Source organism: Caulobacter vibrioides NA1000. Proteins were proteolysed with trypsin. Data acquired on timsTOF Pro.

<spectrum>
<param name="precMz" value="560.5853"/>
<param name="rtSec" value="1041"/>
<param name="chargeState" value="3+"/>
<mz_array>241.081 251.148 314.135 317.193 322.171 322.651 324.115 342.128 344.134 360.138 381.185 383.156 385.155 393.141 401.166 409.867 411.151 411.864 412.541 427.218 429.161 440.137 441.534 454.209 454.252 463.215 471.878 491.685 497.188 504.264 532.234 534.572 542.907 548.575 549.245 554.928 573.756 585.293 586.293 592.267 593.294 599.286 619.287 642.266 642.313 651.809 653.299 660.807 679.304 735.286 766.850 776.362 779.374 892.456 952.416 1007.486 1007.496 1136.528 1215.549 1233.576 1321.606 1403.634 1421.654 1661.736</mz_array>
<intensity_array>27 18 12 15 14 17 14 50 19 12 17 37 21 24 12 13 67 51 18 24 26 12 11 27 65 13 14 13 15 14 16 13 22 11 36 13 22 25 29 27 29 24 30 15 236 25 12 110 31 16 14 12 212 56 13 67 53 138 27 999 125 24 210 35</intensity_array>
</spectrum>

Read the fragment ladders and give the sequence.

The neutral mass calculated from the precursor m/z 560.5853 and charge 3+ is 1678.734 Da.

y ladder from the C-terminus, baseline water + proton = 19.018:
y 317.193: +298.175 = a gap of unknown composition
y 454.252: +137.059 = H
y 585.293: +131.041 = M
y 642.313: +57.020 = G
y 779.374: +137.061 = H
y 892.456: +113.082 = L/I
y 1007.486: +115.030 = D
y 1136.528: +129.042 = E
y 1233.576: +97.048 = P
y 1421.654: +188.078 = a gap that may be G + M, or S + T (this step gives no order)
Whole peptide (MH+) minus the last y ion: 258.09 = a gap consistent with E + E

So far the sequence reads <gap 258.09><gap 188.078>PEDLHGMH<gap 298.175>, with masses in place of the unread parts. Each L may be isoleucine.

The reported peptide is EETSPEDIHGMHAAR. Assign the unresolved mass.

The gap of 258.09 is EE, calculated 258.085.
The gap of 188.078 is TS, calculated 188.080.
The gap of 298.175 is AAR, calculated 298.175.
Its calculated mass is 1678.737 Da, and the precursor gives 1678.734.

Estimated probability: 0.99
Fragment annotation: 241.081 b2-H2O, 251.148 IH internal, 314.135 SPE internal, 317.193 y3, 342.128 b3-H2O, 360.138 b3, 429.161 b4-H2O, 454.252 y4, 585.293 y5, 642.313 y6, 651.809 y12-H2O++, 660.807 y12++, 766.850 y14-H2O++, 779.374 y7, 892.456 y8, 1007.486 y9, 1136.528 y10, 1233.576 y11, 1403.634 y13-H2O, 1421.654 y13